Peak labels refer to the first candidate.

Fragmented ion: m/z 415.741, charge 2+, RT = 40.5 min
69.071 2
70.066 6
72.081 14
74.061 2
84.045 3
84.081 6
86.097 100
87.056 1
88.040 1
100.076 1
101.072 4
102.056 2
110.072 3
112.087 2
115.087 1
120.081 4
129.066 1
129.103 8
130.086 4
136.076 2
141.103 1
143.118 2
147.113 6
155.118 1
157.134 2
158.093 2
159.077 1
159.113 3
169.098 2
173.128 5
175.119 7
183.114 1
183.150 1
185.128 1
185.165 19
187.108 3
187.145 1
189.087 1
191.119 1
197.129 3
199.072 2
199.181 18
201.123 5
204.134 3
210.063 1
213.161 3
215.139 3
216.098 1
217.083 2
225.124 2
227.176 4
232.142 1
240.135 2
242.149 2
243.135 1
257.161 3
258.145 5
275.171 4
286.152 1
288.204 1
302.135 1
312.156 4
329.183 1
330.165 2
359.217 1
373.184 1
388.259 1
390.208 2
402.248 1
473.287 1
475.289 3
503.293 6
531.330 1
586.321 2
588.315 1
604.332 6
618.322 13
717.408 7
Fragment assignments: 86.097 (L/I immonium) | 185.165 (a(2)+) | 72.081 (V immonium) | 618.322 (y(5)+) | 175.119 (y(1)+) | 503.293 (y(4)+) | 201.123 (internal-LS) | 173.128 (internal-LS-CO) | 101.072 (Q immonium) | 213.161 (b(2)+) | 84.045 (Q-NH3 immonium) | 390.208 (y(3)+) | 112.087 (R-NH3 immonium) | 158.093 (y(1)-NH3+) | 183.114 (internal-LS-H2O) | 286.152 (y(2)-NH3+) | 88.040 (D immonium) | 329.183 (internal-LSQ) | 216.098 (internal-SQ) | 373.184 (y(3)-NH3+)
Candidate sequences: {"IVDLSQR": "80%"}

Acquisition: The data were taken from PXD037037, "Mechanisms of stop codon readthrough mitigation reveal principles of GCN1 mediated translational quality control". The study covers Caenorhabditis elegans and Homo sapiens. The protein sample was treated with trypsin for digestion. MS2 spectra: HCD, acquired on Q Exactive HF.